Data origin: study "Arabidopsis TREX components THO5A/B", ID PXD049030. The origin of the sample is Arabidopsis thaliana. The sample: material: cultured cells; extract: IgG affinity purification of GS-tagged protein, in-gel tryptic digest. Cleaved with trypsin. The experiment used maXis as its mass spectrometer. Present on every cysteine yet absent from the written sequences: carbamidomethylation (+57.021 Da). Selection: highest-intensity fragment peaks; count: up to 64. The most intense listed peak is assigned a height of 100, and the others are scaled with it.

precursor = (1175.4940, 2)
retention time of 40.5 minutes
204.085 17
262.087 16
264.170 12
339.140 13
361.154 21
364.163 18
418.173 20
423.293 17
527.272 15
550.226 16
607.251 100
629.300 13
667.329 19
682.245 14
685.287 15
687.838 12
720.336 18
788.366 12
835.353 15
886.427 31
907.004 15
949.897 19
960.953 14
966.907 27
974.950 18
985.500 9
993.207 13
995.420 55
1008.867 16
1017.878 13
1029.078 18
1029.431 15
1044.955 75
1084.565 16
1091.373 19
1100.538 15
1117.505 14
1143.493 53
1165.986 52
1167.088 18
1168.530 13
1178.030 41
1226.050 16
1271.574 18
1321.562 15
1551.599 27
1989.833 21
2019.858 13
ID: NM(ox)VGPGQVDDELEDEVGGECGK
Confidence: 90%
Molecular formula: C93H148N26O41S2 | Calculated mass: 2348.9737 Da | Mass error: -0.1 ppm | Intensity explained: 48% | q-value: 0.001 | Observed mass: 2348.973 Da | Order not shown by the fragments: N1-M2, P5-V8, E11-L12, E13-D14, E15-V16, G18-E19, C20-K22
Peak annotations:
262.087 → b2
361.154 → b3
364.163 → y3
418.173 → b4
550.226 → y5
607.251 → y6
835.353 → y8
966.907 → y18++
995.420 → y19++
1029.431 → b10
1044.955 → y20++
1143.493 → precursor-CH4SO++
1271.574 → b12
1321.562 → y12
1551.599 → y14
1989.833 → y19